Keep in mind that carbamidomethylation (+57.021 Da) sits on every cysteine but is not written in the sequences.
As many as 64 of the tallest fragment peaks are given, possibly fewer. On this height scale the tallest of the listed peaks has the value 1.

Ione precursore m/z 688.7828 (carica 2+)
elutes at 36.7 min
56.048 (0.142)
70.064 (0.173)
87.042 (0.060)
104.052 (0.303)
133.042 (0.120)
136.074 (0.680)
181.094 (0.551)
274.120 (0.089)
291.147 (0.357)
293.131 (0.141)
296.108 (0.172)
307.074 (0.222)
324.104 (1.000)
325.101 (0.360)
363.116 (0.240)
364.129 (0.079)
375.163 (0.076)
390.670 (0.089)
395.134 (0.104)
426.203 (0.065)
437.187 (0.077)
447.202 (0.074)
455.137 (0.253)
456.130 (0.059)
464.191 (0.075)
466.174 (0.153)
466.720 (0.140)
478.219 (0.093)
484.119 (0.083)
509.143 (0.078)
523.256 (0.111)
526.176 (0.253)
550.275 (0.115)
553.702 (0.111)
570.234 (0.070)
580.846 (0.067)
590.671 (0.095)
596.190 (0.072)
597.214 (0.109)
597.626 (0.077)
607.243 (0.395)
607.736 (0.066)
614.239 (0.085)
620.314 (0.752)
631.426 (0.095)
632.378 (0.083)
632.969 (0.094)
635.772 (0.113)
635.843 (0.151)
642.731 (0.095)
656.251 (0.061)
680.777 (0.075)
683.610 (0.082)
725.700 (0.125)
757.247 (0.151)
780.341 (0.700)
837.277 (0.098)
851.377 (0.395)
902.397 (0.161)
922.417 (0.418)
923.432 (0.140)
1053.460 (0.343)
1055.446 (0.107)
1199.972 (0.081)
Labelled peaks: [(523.256, "y4"), (620.314, "y5 +P"), (780.341, "y6 +C"), (390.670, "y6^2"), (851.377, "y7 +A"), (426.203, "y7^2"), (922.417, "y8 +A"), (1053.460, "y9 +M"), (607.243, "y10^2 +C"), (324.104, "b2 +YC"), (455.137, "b3 +M"), (526.176, "b4 +A"), (597.214, "b5 +A"), (757.247, "b6 +C"), (296.108, "a2"), (274.120, "int(MAA)"), (363.116, "int(CMA)"), (375.163, "int(PYN)"), (70.064, "Imm-P"), (104.052, "Imm-M"), (133.042, "Imm-C(cam)"), (136.074, "Imm-Y")]
Match: YCMAACPYNAR
ID confidence: very high, 99%
Modifications: only the fixed ones | Elemental formula: C57H85N17O17S3 | Backbone bonds with an ion: 7 of 10 | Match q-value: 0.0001

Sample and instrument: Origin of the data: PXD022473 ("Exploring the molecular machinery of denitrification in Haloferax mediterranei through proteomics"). The sample comes from Haloferax mediterranei ATCC 33500. Experimental condition: strain: R-4 (ATCC 33500); material: membrane fraction (detergent micelles); genotype: wild type; treatment: anaerobic with 50 mM nitrate (denitrifying); time: 6 days anaerobic incubation; medium: 20% salt water with 0.5% yeast extract; extract: Triton X-100 solubilised membrane proteins; method: reversed-phase peptide LC, positive ESI QTOF, Auto MS/MS. For digestion, trypsin was used. Tandem mass spectra were obtained by CID.